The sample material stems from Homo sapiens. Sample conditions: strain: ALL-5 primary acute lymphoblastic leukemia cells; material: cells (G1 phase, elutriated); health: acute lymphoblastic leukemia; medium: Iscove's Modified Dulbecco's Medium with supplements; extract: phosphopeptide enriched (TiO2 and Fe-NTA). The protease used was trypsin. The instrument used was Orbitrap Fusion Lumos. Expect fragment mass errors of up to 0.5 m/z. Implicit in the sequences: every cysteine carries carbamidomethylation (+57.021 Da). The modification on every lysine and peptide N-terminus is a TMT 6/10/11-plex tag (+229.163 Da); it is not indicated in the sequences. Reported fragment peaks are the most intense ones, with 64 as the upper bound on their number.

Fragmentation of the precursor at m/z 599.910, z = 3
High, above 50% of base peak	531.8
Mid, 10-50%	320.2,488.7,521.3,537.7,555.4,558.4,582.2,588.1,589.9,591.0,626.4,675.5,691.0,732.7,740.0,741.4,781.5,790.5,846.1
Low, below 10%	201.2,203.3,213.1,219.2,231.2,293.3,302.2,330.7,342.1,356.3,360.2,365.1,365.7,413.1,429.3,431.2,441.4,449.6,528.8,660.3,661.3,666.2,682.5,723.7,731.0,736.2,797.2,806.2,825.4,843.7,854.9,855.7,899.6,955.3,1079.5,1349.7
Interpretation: SNTAGS[Phospho]QS[Phospho]QVETEA - 90%; S[Phospho]NTAGSQS[Phospho]QVETEA - 5%
Same sequence; the site is what is uncertain.
PTMs: phosphorylation on S6 and phosphorylation on S8
Theoretical neutral mass: 1796.7070 Da
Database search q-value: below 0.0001
Peak assignments for the first candidate: 219.2 (y2), 320.2 (y3), 660.3 (b5), 330.7 (b5^2+), 675.5 (b10^2+), 740.0 (b11^2+), 790.5 (b12^2+), 854.9 (b13^2+), 201.2 (y2-H2O), 429.3 (b7-H3PO4^2+), 691.0 (b11-H3PO4^2+), 731.0 (b11-H2O^2+), 741.4 (b12-H3PO4^2+), 781.5 (b12-H2O^2+), 806.2 (b13-H3PO4^2+), 846.1 (b13-H2O^2+), 302.2 (y3-H2O or b4^2+)